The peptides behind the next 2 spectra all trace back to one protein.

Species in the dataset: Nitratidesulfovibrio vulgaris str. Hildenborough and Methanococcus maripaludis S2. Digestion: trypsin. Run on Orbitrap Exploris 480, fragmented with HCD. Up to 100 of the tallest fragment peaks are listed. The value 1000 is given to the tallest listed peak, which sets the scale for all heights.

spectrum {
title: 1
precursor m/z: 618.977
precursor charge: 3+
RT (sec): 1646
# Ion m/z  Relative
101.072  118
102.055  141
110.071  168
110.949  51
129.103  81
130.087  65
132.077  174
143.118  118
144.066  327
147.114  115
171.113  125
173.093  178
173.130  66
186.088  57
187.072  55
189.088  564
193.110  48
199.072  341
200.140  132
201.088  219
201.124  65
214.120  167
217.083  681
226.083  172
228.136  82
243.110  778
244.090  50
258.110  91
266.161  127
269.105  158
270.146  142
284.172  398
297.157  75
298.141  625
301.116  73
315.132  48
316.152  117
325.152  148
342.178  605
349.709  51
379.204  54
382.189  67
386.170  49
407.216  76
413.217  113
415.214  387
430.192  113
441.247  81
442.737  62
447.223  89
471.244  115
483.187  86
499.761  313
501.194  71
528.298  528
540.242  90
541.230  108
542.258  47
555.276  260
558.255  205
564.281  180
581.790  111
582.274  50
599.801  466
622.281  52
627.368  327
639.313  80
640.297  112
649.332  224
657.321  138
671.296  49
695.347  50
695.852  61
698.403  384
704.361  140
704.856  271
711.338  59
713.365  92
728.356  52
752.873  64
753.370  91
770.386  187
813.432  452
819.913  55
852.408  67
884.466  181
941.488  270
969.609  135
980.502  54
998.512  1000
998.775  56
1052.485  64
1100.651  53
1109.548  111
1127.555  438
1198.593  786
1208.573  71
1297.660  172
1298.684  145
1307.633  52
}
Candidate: DTVNQVAEGGADAVLMHK (99%)
Fragment matches:
- y1, 147.114
- y2, 284.172
- y3, 415.214
- y4, 528.298
- y5, 627.368
- y6, 698.403
- y6++, 349.709
- y7, 813.432
- y7++, 407.216
- y8, 884.466
- y8++, 442.737
- y9, 941.488
- y9++, 471.244
- y10, 998.512
- y10++, 499.761
- y11, 1127.555
- y11++, 564.281
- y12, 1198.593
- y12++, 599.801
- y13, 1297.660
- y13++, 649.332
- y14++, 713.365
- y15++, 770.386
- y16++, 819.913
- b2, 217.083
- b3, 316.152
- b4, 430.192
- b5, 558.255
- b6, 657.321
- b7, 728.356
- y1-H2O, 129.103
- y1-NH3, 130.087
- y2-H2O, 266.161
- y10-H2O, 980.502
- y11-H2O, 1109.548
- y11-H2O++, 555.276
- y14-H2O++, 704.361
- y14-NH3++, 704.856
- b2-H2O, 199.072
- b3-H2O, 298.141
- b5-H2O, 540.242
- b5-NH3, 541.230
- b6-H2O, 639.313
- b6-NH3, 640.297
- b7-NH3, 711.338
- a2, 189.088
- int(VA-CO), 143.118
- int(VA), 171.113
- int(AE-CO), 173.093
- int(TV-CO), 173.130
- int(GGA), 186.088
- int(EG), 187.072
- int(QV-CO), 200.140
- int(AE), 201.088
- int(TV), 201.124
- int(VN), 214.120
- int(QV), 228.136
- int(NQ), 243.110
- int(AEG), 258.110
- int(MH), 269.105
- int(GGAD), 301.116
- int(AEGG), 315.132
- int(VNQ), 342.178
- int(LMH), 382.189
- int(NQVA), 413.217
- int(VNQV), 441.247
- imm Q, 101.072
- imm E, 102.055
- imm H, 110.071

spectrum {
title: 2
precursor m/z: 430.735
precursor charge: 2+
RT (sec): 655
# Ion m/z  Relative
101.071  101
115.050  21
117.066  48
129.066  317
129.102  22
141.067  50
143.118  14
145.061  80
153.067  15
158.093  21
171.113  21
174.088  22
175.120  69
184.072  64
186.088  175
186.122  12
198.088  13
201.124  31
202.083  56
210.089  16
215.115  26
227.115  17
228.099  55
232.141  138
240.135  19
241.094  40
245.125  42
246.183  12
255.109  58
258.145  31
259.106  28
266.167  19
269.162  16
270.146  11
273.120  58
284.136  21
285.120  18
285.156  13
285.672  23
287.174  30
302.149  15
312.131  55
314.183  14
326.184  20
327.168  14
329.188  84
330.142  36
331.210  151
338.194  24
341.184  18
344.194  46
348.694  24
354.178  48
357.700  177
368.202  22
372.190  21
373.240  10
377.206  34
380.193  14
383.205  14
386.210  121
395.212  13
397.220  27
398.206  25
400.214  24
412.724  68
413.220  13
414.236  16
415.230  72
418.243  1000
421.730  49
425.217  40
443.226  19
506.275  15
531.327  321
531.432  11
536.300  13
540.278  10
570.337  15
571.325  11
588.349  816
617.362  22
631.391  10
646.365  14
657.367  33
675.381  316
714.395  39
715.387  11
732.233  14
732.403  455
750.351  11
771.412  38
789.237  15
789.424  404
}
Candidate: AGGSGLSVGR (99%)
Fragment matches:
- y1, 175.120
- y2, 232.141
- y3, 331.210
- y4, 418.243
- y5, 531.327
- y5++, 266.167
- y6, 588.349
- y7, 675.381
- y7++, 338.194
- y8, 732.403
- y9, 789.424
- y9++, 395.212
- b2, 129.066
- b3, 186.088
- b4, 273.120
- b5, 330.142
- b6, 443.226
- y2-NH3, 215.115
- y3-NH3, 314.183
- y6-H2O, 570.337
- y6-NH3, 571.325
- y6-H2O++, 285.672
- y7-H2O, 657.367
- y7-H2O++, 329.188
- y8-H2O, 714.395
- y8-H2O++, 357.700
- y9-H2O, 771.412
- y9-H2O++, 386.210
- b4-H2O, 255.109
- b5-H2O, 312.131
- b6-H2O, 425.217
- a2, 101.071
- a3, 158.093
- a4, 245.125
- a5, 302.149
- a6, 415.230
- precursor-H2O++, 421.730
- int(GG), 115.050
- int(GS-CO), 117.066
- int(GL-CO), 143.118
- int(GS), 145.061
- int(GL), 171.113
- int(GGS-H2O), 184.072
- int(LS), 201.124
- int(GGS), 202.083
- int(SGL-H2O), 240.135
- int(SGL), 258.145
- int(GGSG), 259.106

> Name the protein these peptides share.
2-amino-3,7-dideoxy-D-threo-hept-6-ulosonate synthase (DVU_0460, Q72EV8, Nitratidesulfovibrio vulgaris).

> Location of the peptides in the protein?
DTVNQVAEGGADAVLMHK (42-59), AGGSGLSVGR (222-231).

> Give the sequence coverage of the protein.
The peptides include 28 of the 266 residues of the protein (11%).